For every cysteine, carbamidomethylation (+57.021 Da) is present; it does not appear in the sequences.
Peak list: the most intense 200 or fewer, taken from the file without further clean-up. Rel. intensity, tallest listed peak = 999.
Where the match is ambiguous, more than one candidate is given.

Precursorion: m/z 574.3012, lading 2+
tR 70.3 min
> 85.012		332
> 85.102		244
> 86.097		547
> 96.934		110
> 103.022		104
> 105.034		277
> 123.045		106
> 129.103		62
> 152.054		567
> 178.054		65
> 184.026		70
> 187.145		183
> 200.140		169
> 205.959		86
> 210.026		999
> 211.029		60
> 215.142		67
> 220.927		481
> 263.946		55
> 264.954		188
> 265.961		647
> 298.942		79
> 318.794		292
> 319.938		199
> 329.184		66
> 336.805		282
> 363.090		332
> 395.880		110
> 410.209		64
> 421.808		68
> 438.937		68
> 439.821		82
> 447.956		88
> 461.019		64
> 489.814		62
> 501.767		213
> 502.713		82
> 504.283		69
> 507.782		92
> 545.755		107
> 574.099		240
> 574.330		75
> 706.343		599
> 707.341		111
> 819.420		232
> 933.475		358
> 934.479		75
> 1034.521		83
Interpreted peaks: {"504.283": "y4", "706.343": "y6 +SD", "819.420": "y7 +I", "933.475": "y8 +N", "1034.521": "y9 +T", "215.142": "b2 +IT", "329.184": "b3 +N", "187.145": "a2", "86.097": "L/I immonium", "707.341": "y6 isotope", "934.479": "y8 isotope"}
Candidate sequences:
#1 ITNISDDITR (very high, 99%)
Mods: none
Formula: C47H82N14O19
Calculated mass: 1146.5881 Da
Precursor mass error: -0.2 ppm
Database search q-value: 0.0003
Protein's organism: Trypanosoma cruzi
Precursor neutral mass: 1146.588 Da
Residues the ladder does not order: S5-D6, D7-R10

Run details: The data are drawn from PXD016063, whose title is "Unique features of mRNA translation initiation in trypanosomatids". Species listed for the study: Leishmania tarentolae and Trypanosoma cruzi strain CL Brener. Digestion: trypsin. Acquisition instrument: Q Exactive.